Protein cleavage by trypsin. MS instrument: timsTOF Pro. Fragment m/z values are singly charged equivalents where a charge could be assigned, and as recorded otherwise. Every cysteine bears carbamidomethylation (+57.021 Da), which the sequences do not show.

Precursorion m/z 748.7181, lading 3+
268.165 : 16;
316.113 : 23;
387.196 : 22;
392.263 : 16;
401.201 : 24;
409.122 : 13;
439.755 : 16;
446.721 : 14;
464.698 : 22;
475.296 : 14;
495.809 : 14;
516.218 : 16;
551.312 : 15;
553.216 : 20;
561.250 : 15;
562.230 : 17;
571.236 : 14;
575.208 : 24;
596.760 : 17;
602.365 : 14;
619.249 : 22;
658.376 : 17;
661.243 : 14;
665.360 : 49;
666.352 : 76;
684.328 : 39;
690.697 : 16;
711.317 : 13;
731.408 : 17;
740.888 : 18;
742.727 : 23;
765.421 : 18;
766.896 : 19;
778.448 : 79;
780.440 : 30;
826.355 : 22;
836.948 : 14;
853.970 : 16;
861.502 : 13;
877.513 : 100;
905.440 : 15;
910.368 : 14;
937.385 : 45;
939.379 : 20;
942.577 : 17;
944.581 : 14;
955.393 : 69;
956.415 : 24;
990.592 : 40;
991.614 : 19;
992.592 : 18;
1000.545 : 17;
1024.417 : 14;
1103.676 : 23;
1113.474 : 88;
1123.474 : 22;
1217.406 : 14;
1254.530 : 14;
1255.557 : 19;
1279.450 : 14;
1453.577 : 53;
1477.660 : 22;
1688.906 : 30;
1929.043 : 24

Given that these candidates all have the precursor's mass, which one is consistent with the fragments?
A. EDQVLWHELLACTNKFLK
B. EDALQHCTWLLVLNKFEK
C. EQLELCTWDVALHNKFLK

B - EDALQHCTWLLVLNKFEK.

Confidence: very strong
Fragment matches: {"877.513": "y7+", "778.448": "y6+", "955.393": "b8+", "665.360": "y5+", "937.385": "b8-H2O+", "990.592": "y8+", "684.328": "b11++", "1929.043": "y15+", "742.727": "precursor-H2O+++", "1103.676": "y9+", "316.113": "b3+", "1123.474": "b9-H2O+", "1000.545": "y16++", "562.230": "b9-H2O++", "551.312": "y4+", "561.250": "internal CTWL", "571.236": "b9++", "495.809": "y8++"}